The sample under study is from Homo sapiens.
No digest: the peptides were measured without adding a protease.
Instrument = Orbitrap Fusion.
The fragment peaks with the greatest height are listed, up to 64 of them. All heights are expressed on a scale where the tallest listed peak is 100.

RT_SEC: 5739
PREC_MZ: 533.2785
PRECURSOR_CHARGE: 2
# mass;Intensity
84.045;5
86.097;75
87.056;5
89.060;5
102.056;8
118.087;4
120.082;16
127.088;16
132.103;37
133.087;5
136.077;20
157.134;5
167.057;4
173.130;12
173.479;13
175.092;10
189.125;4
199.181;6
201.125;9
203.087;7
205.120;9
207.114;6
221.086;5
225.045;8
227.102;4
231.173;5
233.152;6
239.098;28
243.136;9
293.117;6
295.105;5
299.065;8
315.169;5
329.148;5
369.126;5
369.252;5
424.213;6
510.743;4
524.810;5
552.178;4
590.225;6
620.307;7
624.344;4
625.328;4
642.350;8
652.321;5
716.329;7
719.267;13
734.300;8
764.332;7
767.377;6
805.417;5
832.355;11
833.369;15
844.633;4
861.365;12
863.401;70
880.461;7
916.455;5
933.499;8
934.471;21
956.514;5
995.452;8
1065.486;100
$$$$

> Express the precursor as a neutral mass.
Multiplying (m/z − 1.00728) by 2 gives a neutral mass of 1064.542 Da.

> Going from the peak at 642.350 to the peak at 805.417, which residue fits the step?
Gap 163.067: tyrosine (Y), residue mass 163.063.

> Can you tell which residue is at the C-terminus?
Leucine or isoleucine (L/I).

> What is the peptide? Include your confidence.
SLNVDLYEL (firm)

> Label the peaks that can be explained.
| m/z | ion |
|---|---|
| 132.103 | y1 |
| 424.213 | y3 |
| 652.321 | y5 |
| 201.125 | b2 |
| 315.169 | b3 |
| 642.350 | b6 |
| 805.417 | b7 |
| 243.136 | y2-H2O |
| 624.344 | b6-H2O |
| 625.328 | b6-NH3 |
| 916.455 | b8-H2O |
| 173.130 | a2 |
| 329.148 | int NVD |
| 84.045 | immonium E-H2O |
| 86.097 | immonium L/I |
| 87.056 | immonium N |
| 102.056 | immonium E |
| 136.077 | immonium Y |

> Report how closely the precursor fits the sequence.
Error +3.2 ppm vs. calculated m/z 533.2768.

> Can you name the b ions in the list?
b2, b3, b6 and b7.

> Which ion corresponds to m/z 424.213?
Ion: y3. m/z: 424.213. Corresponds to the last 3 residues (YEL), charge 1+.